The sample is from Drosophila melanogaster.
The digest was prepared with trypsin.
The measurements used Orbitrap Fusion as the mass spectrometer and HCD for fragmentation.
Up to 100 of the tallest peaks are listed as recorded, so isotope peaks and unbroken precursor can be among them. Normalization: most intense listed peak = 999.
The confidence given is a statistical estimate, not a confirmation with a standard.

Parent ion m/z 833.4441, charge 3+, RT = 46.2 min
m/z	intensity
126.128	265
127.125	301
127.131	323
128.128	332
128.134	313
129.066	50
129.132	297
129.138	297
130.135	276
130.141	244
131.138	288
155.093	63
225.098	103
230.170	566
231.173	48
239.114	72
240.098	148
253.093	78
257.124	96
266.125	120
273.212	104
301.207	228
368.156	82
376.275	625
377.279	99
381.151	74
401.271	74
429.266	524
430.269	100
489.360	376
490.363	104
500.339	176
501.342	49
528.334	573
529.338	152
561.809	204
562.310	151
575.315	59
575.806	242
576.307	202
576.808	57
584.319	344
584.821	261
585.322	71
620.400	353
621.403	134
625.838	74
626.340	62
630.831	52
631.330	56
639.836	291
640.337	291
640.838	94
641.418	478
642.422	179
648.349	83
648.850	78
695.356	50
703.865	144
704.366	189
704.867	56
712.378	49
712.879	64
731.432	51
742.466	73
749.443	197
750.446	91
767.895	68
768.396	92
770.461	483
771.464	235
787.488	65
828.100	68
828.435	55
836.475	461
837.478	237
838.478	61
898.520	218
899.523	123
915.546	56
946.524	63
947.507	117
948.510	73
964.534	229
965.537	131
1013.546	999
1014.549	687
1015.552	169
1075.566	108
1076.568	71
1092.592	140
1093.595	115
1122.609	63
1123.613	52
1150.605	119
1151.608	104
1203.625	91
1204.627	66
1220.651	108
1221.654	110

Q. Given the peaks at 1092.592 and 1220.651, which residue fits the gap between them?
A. Spacing 128.059 -> glutamine (Q), residue mass 128.059.

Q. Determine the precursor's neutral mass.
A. Evaluating 3 × (m/z − 1.00728) gives 2497.310 Da.

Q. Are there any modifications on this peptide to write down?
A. Yes, this peptide has a TMT 6/10/11-plex tag on the N-terminus and a TMT 6/10/11-plex tag on K17.

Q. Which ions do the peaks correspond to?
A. 126.128 reporter, 127.125 reporter, 127.131 reporter, 128.128 reporter, 128.134 reporter, 129.132 reporter, 129.138 reporter, 130.135 reporter, 130.141 reporter, 131.138 reporter, 225.098 internal DH-CO, 230.170 cleaved tag, 231.173 cleaved tag M+1, 253.093 internal DH, 257.124 internal QQ, 266.125 internal HQ, 273.212 a1, 301.207 b1, 376.275 y1, 377.279 y1 M+1, 381.151 internal QDH, 401.271 a2, 429.266 b2, 430.269 b2 M+1, 489.360 y2, 490.363 y2 M+1, 500.339 a3, 501.342 a3 M+1, 528.334 b3, 529.338 b3 M+1, 575.806 b8^2+, 576.307 b8^2+ M+1, 576.808 b8^2+ M+2, 620.400 y3, 621.403 y3 M+1, 630.831 b9-H2O^2+, 631.330 b9-H2O^2+ M+1, 639.836 b9^2+, 640.337 b9^2+ M+1, 640.838 b9^2+ M+2, 641.418 b4, 642.422 b4 M+1, 695.356 b10-NH3^2+, 703.865 b10^2+, 704.366 b10^2+ M+1, 704.867 b10^2+ M+2, 731.432 y4-H2O, 742.466 a5, 749.443 y4, 750.446 y4 M+1, 767.895 b11^2+, 768.396 b11^2+ M+1, 770.461 b5, 771.464 b5 M+1, 836.475 y5, 837.478 y5 M+1, 838.478 y5 M+2, 898.520 b6, 899.523 b6 M+1, 946.524 y6-H2O, 947.507 y6-NH3, 948.510 y6-NH3 M+1, 964.534 y6, 965.537 y6 M+1, 1013.546 b7, 1014.549 b7 M+1, 1015.552 b7 M+2, 1075.566 y7-NH3, 1076.568 y7-NH3 M+1, 1092.592 y7, 1093.595 y7 M+1, 1122.609 a8, 1123.613 a8 M+1, 1150.605 b8, 1151.608 b8 M+1, 1203.625 y8-NH3, 1204.627 y8-NH3 M+1, 1220.651 y8, 1221.654 y8 M+1

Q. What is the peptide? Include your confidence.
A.
1) [TMT6plex]-AQVLEQDHQQQQSEMLK[TMT6plex]: 0.99

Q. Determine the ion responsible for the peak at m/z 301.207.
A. m/z 301.207 represents b1, namely the first residue (A), charge 1+.

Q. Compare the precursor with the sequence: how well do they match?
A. The expected m/z is 833.4406, making the error +4.2 ppm.